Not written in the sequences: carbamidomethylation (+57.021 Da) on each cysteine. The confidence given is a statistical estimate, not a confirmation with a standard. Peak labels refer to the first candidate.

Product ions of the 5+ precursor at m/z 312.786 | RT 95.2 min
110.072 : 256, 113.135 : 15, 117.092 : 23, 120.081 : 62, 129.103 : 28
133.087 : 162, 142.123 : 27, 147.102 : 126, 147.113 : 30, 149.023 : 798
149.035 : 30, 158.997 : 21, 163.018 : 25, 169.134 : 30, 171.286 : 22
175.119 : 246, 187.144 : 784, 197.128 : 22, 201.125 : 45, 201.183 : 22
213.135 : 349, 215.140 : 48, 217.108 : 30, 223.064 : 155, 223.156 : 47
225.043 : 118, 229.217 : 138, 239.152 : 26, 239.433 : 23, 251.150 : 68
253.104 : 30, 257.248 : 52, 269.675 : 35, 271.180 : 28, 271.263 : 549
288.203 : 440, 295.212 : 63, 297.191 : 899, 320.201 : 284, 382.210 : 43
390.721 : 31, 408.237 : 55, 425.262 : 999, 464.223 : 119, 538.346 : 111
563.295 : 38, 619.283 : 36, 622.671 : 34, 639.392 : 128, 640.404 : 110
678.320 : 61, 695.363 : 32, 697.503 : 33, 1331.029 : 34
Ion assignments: 175.119 [y1] | 288.203 [y2] | 425.262 [y3] | 213.135 [y3++] | 538.346 [y4] | 269.675 [y4++] | 639.392 [y5] | 320.201 [y5++] | 271.180 [y2-NH3] | 408.237 [y3-NH3] | 464.223 [b4-NH3] | 563.295 [b5-NH3] | 678.320 [b6-NH3] | 110.072 [imm(H)]
Sequence: NTHKVDLITIHLR
Match probability: 0.90
Modified residues: none
Formula: C69H118N22O19
Protein match: Pyridoxine 5'-phosphate synthase (pdxJ, O26102)
Position in protein: 33-45

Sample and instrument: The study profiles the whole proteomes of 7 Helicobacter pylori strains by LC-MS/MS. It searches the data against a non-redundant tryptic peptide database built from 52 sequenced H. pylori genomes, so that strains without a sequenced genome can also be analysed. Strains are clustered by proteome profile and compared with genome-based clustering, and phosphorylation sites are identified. Experimental condition: organism: Helicobacter pylori. Protein digestion was performed with trypsin.